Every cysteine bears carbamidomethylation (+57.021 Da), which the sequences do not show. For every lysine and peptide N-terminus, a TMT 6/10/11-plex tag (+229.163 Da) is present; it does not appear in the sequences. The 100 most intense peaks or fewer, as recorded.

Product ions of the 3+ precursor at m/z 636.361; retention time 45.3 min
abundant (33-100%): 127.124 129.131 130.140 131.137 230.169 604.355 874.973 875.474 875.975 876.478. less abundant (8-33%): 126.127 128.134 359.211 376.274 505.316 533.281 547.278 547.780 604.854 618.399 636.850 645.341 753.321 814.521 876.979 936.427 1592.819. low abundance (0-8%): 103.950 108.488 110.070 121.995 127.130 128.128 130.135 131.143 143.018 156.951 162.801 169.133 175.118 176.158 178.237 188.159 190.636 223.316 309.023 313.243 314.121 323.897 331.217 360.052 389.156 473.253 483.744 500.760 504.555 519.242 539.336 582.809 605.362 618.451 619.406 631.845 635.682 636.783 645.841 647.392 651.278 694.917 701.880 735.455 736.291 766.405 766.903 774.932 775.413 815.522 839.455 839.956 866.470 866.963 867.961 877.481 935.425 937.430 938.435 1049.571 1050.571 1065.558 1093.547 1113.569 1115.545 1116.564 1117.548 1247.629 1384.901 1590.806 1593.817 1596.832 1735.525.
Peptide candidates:
1. ECCGKPVLEK - 0.99
Modified residues: only the fixed ones
Formula: C74[13C]12H146N17[15N]3O23S2
Theoretical neutral mass: 1906.0625 Da
Backbone bonds with an ion: 7 of 9
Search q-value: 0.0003
Interpreted peaks: 126.127 tag reporter, 127.124 tag reporter, 127.130 tag reporter, 128.128 tag reporter, 128.134 tag reporter, 129.131 tag reporter, 130.135 tag reporter, 130.140 tag reporter, 131.137 tag reporter, 131.143 tag reporter, 230.169 whole tag, 331.217 a1, 359.211 b1, 376.274 y1, 505.316 y2, 519.242 b2, 547.278 b5++, 547.780 b5++ isotope, 618.399 y3, 619.406 y3 isotope, 645.341 b7++, 645.841 b7++ isotope, 651.278 a3, 694.917 y8++, 701.880 b8++, 736.291 b4, 766.405 b9++, 766.903 b9++ isotope, 774.932 y9++, 814.521 y5, 815.522 y5 isotope, 1065.558 a5, 1093.547 b5

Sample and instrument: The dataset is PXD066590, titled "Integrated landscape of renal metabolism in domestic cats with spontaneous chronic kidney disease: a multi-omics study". Sample from Felis catus. The sample: material: kidney cortex. Protease used: trypsin. The peptides were measured on Orbitrap Fusion Lumos.